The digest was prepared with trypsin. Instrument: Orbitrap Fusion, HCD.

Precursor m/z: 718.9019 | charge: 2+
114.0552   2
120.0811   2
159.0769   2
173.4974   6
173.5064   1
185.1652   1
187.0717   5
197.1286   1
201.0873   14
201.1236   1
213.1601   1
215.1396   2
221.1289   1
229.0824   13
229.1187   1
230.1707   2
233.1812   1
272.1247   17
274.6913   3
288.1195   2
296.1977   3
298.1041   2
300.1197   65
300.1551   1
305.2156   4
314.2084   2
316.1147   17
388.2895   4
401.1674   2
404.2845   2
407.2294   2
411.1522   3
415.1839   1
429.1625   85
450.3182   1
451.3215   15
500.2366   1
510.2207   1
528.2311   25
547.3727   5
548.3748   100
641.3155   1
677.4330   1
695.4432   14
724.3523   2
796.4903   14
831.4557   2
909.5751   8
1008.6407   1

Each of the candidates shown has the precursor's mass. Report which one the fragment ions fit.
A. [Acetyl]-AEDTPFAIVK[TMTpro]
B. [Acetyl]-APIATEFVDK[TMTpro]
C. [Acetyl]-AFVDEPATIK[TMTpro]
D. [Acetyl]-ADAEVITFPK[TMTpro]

D = [Acetyl]-ADAEVITFPK[TMTpro].

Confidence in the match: 0.99
Peaks accounted for: 114.06 b1, 120.08 immonium F, 159.08 internal-DA-CO, 185.17 internal-VI-CO, 187.07 internal-DA, 197.13 internal-IT-H2O, 201.09 a2, 201.12 internal-EV-CO, 213.16 internal-VI, 215.14 internal-IT, 229.08 b2, 229.12 internal-EV, 272.12 a3, 296.20 internal-VIT-H2O, 298.10 internal-DAE-H2O, 300.12 b3, 300.16 internal-AEV, 305.22 tag ion, 314.21 internal-VIT, 316.11 internal-DAE, 401.17 a4, 411.15 b4-H2O, 415.18 internal-DAEV, 429.16 b4, 451.32 y1, 500.24 a5, 510.22 b5-H2O, 528.23 b5, 548.37 y2, 641.32 b6, 677.43 y3-H2O, 695.44 y3, 724.35 b7-H2O, 796.49 y4, 909.58 y5, 1008.64 y6